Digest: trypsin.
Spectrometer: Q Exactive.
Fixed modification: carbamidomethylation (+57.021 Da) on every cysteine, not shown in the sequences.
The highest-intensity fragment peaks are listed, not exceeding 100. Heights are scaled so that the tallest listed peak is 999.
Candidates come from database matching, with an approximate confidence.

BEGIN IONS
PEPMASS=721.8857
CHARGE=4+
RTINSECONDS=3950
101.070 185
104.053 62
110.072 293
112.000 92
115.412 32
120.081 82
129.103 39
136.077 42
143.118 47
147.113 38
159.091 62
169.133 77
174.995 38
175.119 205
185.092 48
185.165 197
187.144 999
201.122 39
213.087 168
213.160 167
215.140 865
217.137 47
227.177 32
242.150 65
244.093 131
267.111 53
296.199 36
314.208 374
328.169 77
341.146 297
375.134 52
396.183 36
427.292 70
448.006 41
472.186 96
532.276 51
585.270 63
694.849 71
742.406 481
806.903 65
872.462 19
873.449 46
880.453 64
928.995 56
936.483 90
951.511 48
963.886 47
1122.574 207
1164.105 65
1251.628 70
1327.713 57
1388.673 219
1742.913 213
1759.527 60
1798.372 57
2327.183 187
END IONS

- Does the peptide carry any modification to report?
  No, there is none to report.

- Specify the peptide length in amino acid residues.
  The peptide has 25 residues.

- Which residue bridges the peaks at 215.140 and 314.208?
  The match is valine (V): gap 99.068, residue mass 99.068.

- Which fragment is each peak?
  - imm. Q, 101.070
- imm. M, 104.053
- imm. H, 110.072
- y1, 175.119
- int. PD-CO, 185.092
- int. LV-CO, 185.165
- a2, 187.144
- int. PD, 213.087
- int. LV, 213.160
- b2, 215.140
- int. IL, 227.177
- int. LQ, 242.150
- int. DQ, 244.093
- int. HE, 267.111
- b3-H2O, 296.199
- b3, 314.208
- int. PDQ, 341.146
- int. DQM, 375.134
- b4, 427.292
- int. MPDQ, 472.186
- y4, 532.276
- int. PDQMI, 585.270
- y12 2+, 694.849
- y6, 742.406
- y14-NH3 2+, 806.903
- b15-NH3 2+, 873.449
- b8-H2O, 880.453
- y8, 936.483
- y10, 1122.574
- y20 2+, 1164.105
- y11, 1251.628
- y12, 1388.673
- y15, 1742.913
- y20, 2327.183

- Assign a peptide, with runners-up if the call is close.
  1) TLVLMPDQMILQIHESVGHPLEIDR - 99%

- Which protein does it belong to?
  TldD/PmbA (TPE_1904, S6A0U9, Treponema pedis), residues 240 to 264.

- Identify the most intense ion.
  m/z 187.144 = a2; the first 2 residues (TL), charge 1+, minus CO.

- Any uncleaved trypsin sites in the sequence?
  Missed sites: 0.

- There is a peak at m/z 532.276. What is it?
  m/z 532.276: y4, the last 4 residues (EIDR), charge 1+.